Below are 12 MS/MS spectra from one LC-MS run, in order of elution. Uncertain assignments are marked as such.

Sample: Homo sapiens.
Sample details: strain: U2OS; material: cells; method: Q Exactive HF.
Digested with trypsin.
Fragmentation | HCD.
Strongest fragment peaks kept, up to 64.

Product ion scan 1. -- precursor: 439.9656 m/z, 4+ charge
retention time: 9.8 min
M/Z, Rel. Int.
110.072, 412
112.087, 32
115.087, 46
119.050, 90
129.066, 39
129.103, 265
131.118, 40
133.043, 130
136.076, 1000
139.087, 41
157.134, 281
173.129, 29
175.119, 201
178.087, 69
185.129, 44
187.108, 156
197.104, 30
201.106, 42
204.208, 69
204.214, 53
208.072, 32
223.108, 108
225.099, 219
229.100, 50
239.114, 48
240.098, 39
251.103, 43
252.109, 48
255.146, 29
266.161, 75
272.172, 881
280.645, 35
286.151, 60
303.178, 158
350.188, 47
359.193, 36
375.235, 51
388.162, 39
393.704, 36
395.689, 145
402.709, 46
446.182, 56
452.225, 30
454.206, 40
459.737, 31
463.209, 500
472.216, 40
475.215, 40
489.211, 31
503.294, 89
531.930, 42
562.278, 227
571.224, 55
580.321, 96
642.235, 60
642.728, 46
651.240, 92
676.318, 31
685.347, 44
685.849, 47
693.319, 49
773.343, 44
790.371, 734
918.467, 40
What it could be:
#1 YSHTVNHKPMVC[Carbamidomethyl]QR	99%
Chemical formula: C74H117N25O21S2
Calculated mass: 1755.8297 Da
From protein: UPF0461 protein C5orf24 (C5orf24, Q7Z6I8)
Protein positions: 42-55
Explained peaks: 175.12 y1, 303.18 y2, 463.21 y3, 562.28 y4, 693.32 y5, 790.37 y6, 395.69 y6 2+, 918.47 y7, 459.74 y7 2+, 685.35 y11 2+, 531.93 y13 3+, 251.10 b2, 388.16 b3, 489.21 b4, 286.15 y2-NH3, 446.18 y3-NH3, 773.34 y6-NH3, 223.11 a2, 197.10 internal SH-CO, 201.11 internal PM-CO, 225.10 internal SH, 229.10 internal PM, 239.11 internal HT, 252.11 internal NH, 266.16 internal HK, 452.23 internal HTVN, 110.07 imm. H, 112.09 imm. R-NH3, 133.04 imm. C(cam), 136.08 imm. Y, 685.85 y11 2+ 13C

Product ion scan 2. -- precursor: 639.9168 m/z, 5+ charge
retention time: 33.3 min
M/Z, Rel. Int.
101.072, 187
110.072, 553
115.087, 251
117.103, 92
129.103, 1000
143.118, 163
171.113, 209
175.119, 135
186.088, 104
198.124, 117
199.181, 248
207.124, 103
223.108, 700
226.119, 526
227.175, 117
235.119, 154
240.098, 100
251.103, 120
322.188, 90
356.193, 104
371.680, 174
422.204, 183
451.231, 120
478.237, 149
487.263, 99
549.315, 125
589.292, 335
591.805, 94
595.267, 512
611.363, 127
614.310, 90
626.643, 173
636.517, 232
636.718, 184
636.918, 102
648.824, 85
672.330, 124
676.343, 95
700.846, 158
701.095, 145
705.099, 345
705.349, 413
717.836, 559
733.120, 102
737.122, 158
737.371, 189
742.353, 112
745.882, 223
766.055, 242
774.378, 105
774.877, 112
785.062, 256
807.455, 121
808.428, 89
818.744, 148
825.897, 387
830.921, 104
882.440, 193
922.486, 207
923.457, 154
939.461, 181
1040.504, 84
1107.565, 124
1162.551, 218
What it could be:
#1 SYKPEHTGPALHNLC[Carbamidomethyl]GQKPTIRDPYC[Carbamidomethyl]R	90%
Chemical formula: C138H215N43O41S2
Calculated mass: 3194.5502 Da
From protein: Highly divergent homeobox (HDX, Q7Z353)
Protein positions: 230-256
Explained peaks: 175.12 y1, 595.27 y4, 589.29 y9 2+, 745.88 y12 2+, 825.90 y13 2+, 882.44 y14 2+, 939.46 y15 2+, 626.64 y15 3+, 672.33 y16 3+, 766.06 y19 3+, 785.06 y20 3+, 818.74 y21 3+, 251.10 b2, 742.35 b6, 371.68 b6 2+, 422.20 b7 2+, 478.24 b13 3+, 737.37 y12-NH3 2+, 223.11 a2, 636.52 p-NH3 5+, 186.09 internal GQ, 226.12 internal GPA, 322.19 internal ALH, 101.07 imm. Q, 110.07 imm. H, 636.72 p-NH3 5+ 13C, 636.92 p-NH3 5+ 13C2

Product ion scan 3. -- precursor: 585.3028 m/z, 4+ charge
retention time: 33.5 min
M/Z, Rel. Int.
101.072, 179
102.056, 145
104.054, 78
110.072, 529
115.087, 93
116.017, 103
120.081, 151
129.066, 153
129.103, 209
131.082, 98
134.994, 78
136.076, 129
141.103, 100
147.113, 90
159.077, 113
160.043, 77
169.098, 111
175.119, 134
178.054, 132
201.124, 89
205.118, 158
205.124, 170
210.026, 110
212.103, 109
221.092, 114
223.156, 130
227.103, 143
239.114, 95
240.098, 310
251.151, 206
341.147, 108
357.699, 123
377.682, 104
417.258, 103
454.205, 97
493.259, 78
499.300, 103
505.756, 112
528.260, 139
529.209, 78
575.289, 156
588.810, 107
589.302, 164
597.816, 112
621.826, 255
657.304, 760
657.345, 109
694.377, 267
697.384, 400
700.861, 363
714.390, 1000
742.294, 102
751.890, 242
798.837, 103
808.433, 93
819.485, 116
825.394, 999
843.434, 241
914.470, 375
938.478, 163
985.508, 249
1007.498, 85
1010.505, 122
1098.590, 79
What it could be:
#1 KPC[Carbamidomethyl]AAEPALSAGSLAAEPAENRK	99%
Chemical formula: C98H164N30O34S
Calculated mass: 2337.1747 Da
From protein: Zinc finger and BTB domain-containing protein 48 (ZBTB48, P10074)
Protein positions: 263-285
Explained peaks: 147.11 y1, 417.26 y3, 714.39 y6, 357.70 y6 2+, 843.43 y7, 914.47 y8, 985.51 y9, 493.26 y9 2+, 1098.59 y10, 621.83 y12 2+, 657.35 y13 2+, 700.86 y14 2+, 528.26 b5, 657.30 b6, 377.68 b7 2+, 825.39 b8, 938.48 b9, 129.10 y1-H2O, 1007.50 b10-H2O, 101.07 internal AG-CO, 129.07 internal AG, 131.08 internal SA-CO, 141.10 internal PA-CO, 159.08 internal SA, 169.10 internal PA, 201.12 internal LS, 227.10 internal EP, 529.21 internal PC[Carbamidomethyl]AAE, 102.06 imm. E

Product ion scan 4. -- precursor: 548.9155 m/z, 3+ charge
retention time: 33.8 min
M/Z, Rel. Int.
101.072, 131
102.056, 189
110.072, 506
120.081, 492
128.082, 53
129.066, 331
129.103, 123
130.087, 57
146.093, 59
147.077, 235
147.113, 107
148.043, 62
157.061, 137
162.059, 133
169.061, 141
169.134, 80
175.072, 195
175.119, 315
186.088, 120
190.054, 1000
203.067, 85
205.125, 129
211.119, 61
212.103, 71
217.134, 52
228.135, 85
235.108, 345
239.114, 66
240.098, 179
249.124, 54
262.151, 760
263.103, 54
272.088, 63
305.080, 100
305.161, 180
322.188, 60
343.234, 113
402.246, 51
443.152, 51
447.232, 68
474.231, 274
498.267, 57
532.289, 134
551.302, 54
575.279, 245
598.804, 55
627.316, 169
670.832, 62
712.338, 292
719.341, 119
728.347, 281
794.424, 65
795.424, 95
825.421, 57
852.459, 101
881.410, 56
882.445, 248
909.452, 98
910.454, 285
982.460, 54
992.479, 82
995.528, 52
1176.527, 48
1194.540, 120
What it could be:
#1 [Acetyl]-M[Oxidation]DSGGGSLGLHTPDSR	99%
Chemical formula: C65H105N21O27S
Calculated mass: 1643.7209 Da
From protein: Zinc finger protein 711 (ZNF711, Q9Y462)
Protein positions: 1-16
Explained peaks: 175.12 y1, 262.15 y2, 474.23 y4, 575.28 y5, 712.34 y6, 825.42 y7, 882.45 y8, 995.53 y9, 498.27 y9 2+, 598.80 y12 2+, 627.32 y13 2+, 670.83 y14 2+, 728.35 y15 2+, 190.05 b1, 305.08 b2, 719.34 y15-H2O 2+, 162.06 a1, 175.07 internal DS-CO, 203.07 internal DS, 211.12 internal HT-CO, 239.11 internal HT, 110.07 imm. H

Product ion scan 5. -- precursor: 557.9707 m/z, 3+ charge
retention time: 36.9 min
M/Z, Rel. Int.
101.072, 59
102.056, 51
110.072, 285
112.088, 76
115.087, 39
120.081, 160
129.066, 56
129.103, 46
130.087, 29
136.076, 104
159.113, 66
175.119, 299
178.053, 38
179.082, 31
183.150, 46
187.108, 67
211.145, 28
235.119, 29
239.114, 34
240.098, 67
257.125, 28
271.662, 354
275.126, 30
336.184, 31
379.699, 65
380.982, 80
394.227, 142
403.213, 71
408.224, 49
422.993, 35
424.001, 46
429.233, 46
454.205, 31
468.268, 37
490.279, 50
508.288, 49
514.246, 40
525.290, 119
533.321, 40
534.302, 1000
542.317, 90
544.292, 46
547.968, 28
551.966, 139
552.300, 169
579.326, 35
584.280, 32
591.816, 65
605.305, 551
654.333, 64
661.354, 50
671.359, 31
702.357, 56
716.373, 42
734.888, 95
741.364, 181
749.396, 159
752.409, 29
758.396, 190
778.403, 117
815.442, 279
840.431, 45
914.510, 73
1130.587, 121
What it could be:
#1 VSFRDPLVSEGGPRR	99%
Chemical formula: C72H118N24O22
Calculated mass: 1670.8853 Da
From protein: Prickle planar cell polarity protein 3 (PRICKLE3, O43900)
Protein positions: 474-488
Explained peaks: 175.12 y1, 542.32 y5, 271.66 y5 2+, 671.36 y6, 336.18 y6 2+, 758.40 y7, 379.70 y7 2+, 429.23 y8 2+, 534.30 y10 2+, 591.82 y11 2+, 187.11 b2, 490.28 b4, 605.31 b5, 702.36 b6, 815.44 b7, 408.22 b7 2+, 914.51 b8, 1130.59 b10, 749.40 b14 2+, 468.27 y4-NH3, 525.29 y5-NH3, 654.33 y6-NH3, 741.36 y7-NH3, 840.43 y8-NH3, 661.35 y12-NH3 2+, 734.89 y13-NH3 2+, 778.40 y14-NH3 2+, 159.11 a2, 551.97 p-H2O 3+, 552.30 p-NH3 3+, 183.15 internal PL-CO, 211.15 internal PL, 102.06 imm. E, 112.09 imm. R-NH3, 120.08 imm. F

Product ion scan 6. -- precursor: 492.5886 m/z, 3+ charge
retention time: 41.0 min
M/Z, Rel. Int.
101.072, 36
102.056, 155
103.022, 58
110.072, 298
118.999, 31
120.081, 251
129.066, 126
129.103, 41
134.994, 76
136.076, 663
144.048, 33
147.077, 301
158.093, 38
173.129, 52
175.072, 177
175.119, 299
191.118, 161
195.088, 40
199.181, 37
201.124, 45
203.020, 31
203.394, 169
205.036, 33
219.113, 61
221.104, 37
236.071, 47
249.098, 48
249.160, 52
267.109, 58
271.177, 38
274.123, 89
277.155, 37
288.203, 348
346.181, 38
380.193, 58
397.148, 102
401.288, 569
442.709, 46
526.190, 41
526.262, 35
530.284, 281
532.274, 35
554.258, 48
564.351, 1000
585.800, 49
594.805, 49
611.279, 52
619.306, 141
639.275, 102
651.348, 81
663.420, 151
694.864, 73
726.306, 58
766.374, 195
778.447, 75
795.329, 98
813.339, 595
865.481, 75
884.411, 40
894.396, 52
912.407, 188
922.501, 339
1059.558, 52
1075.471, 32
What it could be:
#1 SSLEHGSDVYLLR	99%
Chemical formula: C64H102N18O22
Calculated mass: 1474.7416 Da
From protein: General transcription factor II-I repeat domain-containing protein 1 (GTF2IRD1, Q9UHL9)
Protein positions: 117-129
Explained peaks: 175.12 y1, 288.20 y2, 401.29 y3, 564.35 y4, 663.42 y5, 778.45 y6, 865.48 y7, 922.50 y8, 1059.56 y9, 530.28 y9 2+, 594.81 y10 2+, 651.35 y11 2+, 694.86 y12 2+, 175.07 b2, 554.26 b5, 611.28 b6, 813.34 b8, 912.41 b9, 1075.47 b10, 158.09 y1-NH3, 271.18 y2-NH3, 585.80 y10-H2O 2+, 795.33 b8-H2O, 894.40 b9-H2O, 147.08 a2, 526.26 a5, 884.41 a9, 173.13 internal SL-CO, 195.09 internal HG, 201.12 internal SL, 249.10 internal EH-H2O, 249.16 internal YL-CO, 267.11 internal EH, 277.16 internal YL, 380.19 internal LEH, 397.15 internal HGSD, 102.06 imm. E, 110.07 imm. H, 136.08 imm. Y

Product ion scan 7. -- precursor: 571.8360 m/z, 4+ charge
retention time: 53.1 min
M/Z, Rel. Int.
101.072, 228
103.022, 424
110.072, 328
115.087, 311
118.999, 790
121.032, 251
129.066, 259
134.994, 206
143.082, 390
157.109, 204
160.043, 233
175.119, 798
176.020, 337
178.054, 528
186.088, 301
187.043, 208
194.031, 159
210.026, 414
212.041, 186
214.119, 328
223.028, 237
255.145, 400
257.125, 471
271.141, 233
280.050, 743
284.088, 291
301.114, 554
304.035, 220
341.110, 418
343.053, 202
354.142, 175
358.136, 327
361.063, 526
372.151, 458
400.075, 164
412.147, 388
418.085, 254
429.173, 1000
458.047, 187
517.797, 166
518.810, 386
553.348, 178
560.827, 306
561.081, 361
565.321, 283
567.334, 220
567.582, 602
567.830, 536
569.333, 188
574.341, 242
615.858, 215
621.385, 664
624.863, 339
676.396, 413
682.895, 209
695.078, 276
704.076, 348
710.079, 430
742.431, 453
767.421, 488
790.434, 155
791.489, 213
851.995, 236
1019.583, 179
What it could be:
#1 RTPARPQLNLTPMGLPRPIR	90%
Chemical formula: C100H174N34O25S
Calculated mass: 2283.3110 Da
From protein: Proline-rich protein 14 (PRR14, Q9BWN1)
Protein positions: 450-469
Explained peaks: 175.12 y1, 518.81 y9 2+, 569.33 y10 2+, 682.90 y12 2+, 852.00 y15 2+, 676.40 y18 3+, 710.08 y19 3+, 517.80 b9 2+, 574.34 b10 2+, 624.86 b11 2+, 767.42 b14 2+, 704.08 b19 3+, 157.11 y1-H2O, 621.39 y5-NH3, 791.49 y7-NH3, 1019.58 y9-NH3, 565.32 b5-NH3, 790.43 b7-NH3, 615.86 b11-H2O 2+, 567.33 p-H2O 4+, 567.58 p-NH3 4+, 101.07 imm. Q, 567.83 p-NH3 4+ 13C

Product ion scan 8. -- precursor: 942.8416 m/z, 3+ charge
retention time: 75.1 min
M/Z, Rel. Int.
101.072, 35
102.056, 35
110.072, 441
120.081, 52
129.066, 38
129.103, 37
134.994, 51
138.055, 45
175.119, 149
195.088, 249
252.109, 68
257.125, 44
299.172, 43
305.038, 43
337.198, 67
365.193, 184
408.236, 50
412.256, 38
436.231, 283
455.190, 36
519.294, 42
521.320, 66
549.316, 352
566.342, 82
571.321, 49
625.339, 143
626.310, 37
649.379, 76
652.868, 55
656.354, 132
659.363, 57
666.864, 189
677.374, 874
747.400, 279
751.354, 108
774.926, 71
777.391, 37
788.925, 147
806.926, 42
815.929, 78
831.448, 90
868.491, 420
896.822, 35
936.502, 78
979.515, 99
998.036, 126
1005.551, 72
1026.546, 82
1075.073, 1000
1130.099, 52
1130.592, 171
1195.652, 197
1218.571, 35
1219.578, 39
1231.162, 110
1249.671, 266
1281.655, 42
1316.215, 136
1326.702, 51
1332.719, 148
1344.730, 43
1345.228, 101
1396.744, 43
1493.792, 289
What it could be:
#1 HGGLALQPGPPGLHPFPFHPSLGPLER at M+1	90%
Chemical formula: C133H197N37O32
Calculated mass: 2824.4925 Da
From protein: Atrophin-1 (ATN1, P54259)
Protein positions: 974-1000
Explained peaks: 175.12 y1, 571.32 y5, 868.49 y8, 1005.55 y9, 1249.67 y11, 625.34 y11 2+, 1396.74 y12, 1493.79 y13, 747.40 y13 2+, 815.93 y14 2+, 998.04 y18 2+, 1026.55 y19 2+, 1075.07 y20 2+, 1231.16 y23 2+, 1316.22 y25 2+, 1344.73 y26 2+, 896.82 y26 3+, 195.09 b2, 252.11 b3, 365.19 b4, 436.23 b5, 549.32 b6, 677.37 b7, 831.45 b9, 1195.65 b13, 1332.72 b14, 666.86 b14 2+, 788.93 b16 2+, 979.52 b19 2+, 806.93 y14-H2O 2+, 1130.10 y21-H2O 2+, 1130.59 y21-NH3 2+, 659.36 b7-H2O, 337.20 a4, 408.24 a5, 521.32 a6, 649.38 a7, 936.50 p-H2O 3+, 299.17 internal GGLA, 519.29 internal PGPPGL, 626.31 internal PFPFH, 101.07 imm. Q, 102.06 imm. E, 110.07 imm. H, 120.08 imm. F, 1345.23 y26 2+ 13C

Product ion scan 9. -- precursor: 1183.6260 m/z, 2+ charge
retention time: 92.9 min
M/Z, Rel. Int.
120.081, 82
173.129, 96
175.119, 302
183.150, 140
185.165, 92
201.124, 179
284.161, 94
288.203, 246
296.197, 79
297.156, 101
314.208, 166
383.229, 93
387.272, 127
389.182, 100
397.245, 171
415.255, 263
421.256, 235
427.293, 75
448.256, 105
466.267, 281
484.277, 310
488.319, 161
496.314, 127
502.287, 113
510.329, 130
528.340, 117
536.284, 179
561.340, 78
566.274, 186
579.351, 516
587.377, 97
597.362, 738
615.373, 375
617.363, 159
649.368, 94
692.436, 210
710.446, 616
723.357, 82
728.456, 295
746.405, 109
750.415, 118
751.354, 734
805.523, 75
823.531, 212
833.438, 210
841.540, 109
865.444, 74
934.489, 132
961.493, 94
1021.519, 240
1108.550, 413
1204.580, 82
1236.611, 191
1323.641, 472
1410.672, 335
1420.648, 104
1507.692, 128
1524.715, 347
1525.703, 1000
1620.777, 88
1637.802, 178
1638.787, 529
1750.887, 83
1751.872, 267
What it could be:
#1 SILTSLLLN[Deamidated]SSQSSTSEETVLR	50%
#2 SILTSLLLNSSQSSTSEETVLR at M+1	50%
Deamidation and a 13C precursor both add about 1 Da.
From protein: Transcription intermediary factor 1-alpha (TRIM24, O15164)
Protein positions: 758-779
Explained peaks for the first candidate: 175.12 y1, 288.20 y2, 387.27 y3, 488.32 y4, 617.36 y5, 746.41 y6, 833.44 y7, 934.49 y8, 1021.52 y9, 1108.55 y10, 1236.61 y11, 1323.64 y12, 1410.67 y13, 1525.70 y14, 1638.79 y15, 1751.87 y16, 201.12 b2, 314.21 b3, 415.26 b4, 502.29 b5, 615.37 b6, 728.46 b7, 841.54 b8, 1507.69 y14-H2O, 1620.78 y15-H2O, 296.20 b3-H2O, 397.25 b4-H2O, 484.28 b5-H2O, 597.36 b6-H2O, 710.45 b7-H2O, 823.53 b8-H2O, 173.13 a2, 587.38 a6, 427.29 internal SLLL

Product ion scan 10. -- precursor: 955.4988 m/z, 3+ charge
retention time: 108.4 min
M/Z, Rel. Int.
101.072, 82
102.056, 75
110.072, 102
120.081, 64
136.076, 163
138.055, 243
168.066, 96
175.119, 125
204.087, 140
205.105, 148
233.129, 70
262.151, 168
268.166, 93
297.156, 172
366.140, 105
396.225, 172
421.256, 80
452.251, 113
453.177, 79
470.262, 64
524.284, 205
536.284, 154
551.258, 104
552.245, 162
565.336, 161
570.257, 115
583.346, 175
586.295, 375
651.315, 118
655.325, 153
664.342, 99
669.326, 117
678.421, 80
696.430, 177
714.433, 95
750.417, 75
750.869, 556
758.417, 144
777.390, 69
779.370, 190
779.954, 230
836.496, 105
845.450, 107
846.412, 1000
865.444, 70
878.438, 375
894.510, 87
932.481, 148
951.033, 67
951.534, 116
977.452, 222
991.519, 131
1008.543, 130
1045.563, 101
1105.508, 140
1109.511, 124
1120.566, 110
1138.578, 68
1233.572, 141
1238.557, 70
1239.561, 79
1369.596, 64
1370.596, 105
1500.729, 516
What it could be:
#1 VSYYGVPSLATLIPGIQQMPYPQGER	90%
Chemical formula: C131H202N32O38S
Calculated mass: 2863.4579 Da
From protein: Nucleus accumbens-associated protein 2 (NACC2, Q96BF6)
Protein positions: 221-246
Explained peaks: 175.12 y1, 586.30 y5, 846.41 y7, 977.45 y8, 1105.51 y9, 1233.57 y10, 1500.73 y13, 750.87 y13 2+, 570.26 b5, 669.33 b6, 1138.58 b11, 552.25 b5-H2O, 651.32 b6-H2O, 1120.57 b11-H2O, 268.17 internal IPG, 396.23 internal PGIQ, 470.26 internal PSLAT, 524.28 internal PGIQQ, 583.35 internal PSLATL, 655.33 internal PGIQQM, 101.07 imm. Q, 102.06 imm. E, 136.08 imm. Y

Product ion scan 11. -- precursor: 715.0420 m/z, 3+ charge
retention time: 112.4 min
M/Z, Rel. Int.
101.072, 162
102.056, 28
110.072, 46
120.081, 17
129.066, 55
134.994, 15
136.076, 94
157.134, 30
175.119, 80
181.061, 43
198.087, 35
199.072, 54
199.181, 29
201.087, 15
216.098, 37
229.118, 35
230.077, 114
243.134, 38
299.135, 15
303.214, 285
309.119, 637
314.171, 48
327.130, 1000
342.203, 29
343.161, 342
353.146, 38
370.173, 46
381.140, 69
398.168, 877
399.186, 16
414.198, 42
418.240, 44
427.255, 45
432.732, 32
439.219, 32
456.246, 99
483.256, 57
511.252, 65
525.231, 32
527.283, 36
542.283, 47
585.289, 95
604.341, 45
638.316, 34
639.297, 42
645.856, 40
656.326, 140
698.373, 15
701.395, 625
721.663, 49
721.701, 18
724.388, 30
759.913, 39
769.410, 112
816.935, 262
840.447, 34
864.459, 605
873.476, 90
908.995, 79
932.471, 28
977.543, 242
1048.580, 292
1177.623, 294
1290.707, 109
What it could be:
#1 [Gln->pyro-Glu]-QSQAINDLLEAIYPSVDKR	99%
Chemical formula: C94H151N25O32
Calculated mass: 2142.0957 Da
From protein: Zinc finger protein 800 (ZNF800, Q2TB10)
Protein positions: 109-127
Explained peaks: 175.12 y1, 303.21 y2, 418.24 y3, 604.34 y5, 701.40 y6, 864.46 y7, 432.73 y7 2+, 977.54 y8, 1048.58 y9, 1177.62 y10, 1290.71 y11, 645.86 y11 2+, 759.91 y13 2+, 816.94 y14 2+, 873.48 y15 2+, 909.00 y16 2+, 199.07 b2, 327.13 b3, 398.17 b4, 511.25 b5, 181.06 b2-H2O, 309.12 b3-H2O, 381.14 b4-NH3, 299.14 a3, 370.17 a4, 483.26 a5, 198.09 internal SQ-H2O, 201.09 internal EA, 216.10 internal SQ, 229.12 internal DL, 230.08 internal ND, 243.13 internal LE, 314.17 internal LEA, 342.20 internal DLL, 343.16 internal IND, 399.19 internal PSVD, 414.20 internal AIND, 427.26 internal LLEA, 456.25 internal INDL, 527.28 internal PSVDK, 101.07 imm. Q, 102.06 imm. E, 136.08 imm. Y

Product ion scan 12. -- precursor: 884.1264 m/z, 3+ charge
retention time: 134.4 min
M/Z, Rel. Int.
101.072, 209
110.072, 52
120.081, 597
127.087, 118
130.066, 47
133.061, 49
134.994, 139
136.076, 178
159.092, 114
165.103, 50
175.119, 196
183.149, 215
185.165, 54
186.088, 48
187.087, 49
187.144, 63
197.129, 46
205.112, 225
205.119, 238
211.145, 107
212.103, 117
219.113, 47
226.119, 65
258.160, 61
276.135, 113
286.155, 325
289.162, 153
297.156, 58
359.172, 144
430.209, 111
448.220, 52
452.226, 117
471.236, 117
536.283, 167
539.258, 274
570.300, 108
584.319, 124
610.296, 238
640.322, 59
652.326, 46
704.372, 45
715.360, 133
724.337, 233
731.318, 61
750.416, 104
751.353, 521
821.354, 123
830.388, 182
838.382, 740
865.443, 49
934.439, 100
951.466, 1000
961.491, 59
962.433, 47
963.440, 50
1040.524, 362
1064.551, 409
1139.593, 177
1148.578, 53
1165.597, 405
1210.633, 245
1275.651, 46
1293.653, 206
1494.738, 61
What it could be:
#1 VWGQLMDPIVAFQTIINNASYNR	99%
Chemical formula: C120H184N32O34S
Calculated mass: 2649.3373 Da
From protein: Probable helicase senataxin (SETX, Q7Z333)
Protein positions: 304-326
Explained peaks: 175.12 y1, 289.16 y2, 452.23 y3, 539.26 y4, 610.30 y5, 724.34 y6, 838.38 y7, 951.47 y8, 1064.55 y9, 1165.60 y10, 1293.65 y11, 286.16 b2, 471.24 b4, 584.32 b5, 715.36 b6, 830.39 b7, 1040.52 b9, 1139.59 b10, 1210.63 b11, 821.35 y7-NH3, 934.44 y8-NH3, 1148.58 y10-NH3, 1275.65 y11-H2O, 1494.74 y13-NH3, 258.16 a2, 183.15 internal PI-CO, 186.09 internal GQ, 211.15 internal PI, 219.11 internal AF, 276.14 internal FQ, 430.21 internal GQLM, 448.22 internal AFQT, 101.07 imm. Q, 120.08 imm. F, 136.08 imm. Y, 159.09 imm. W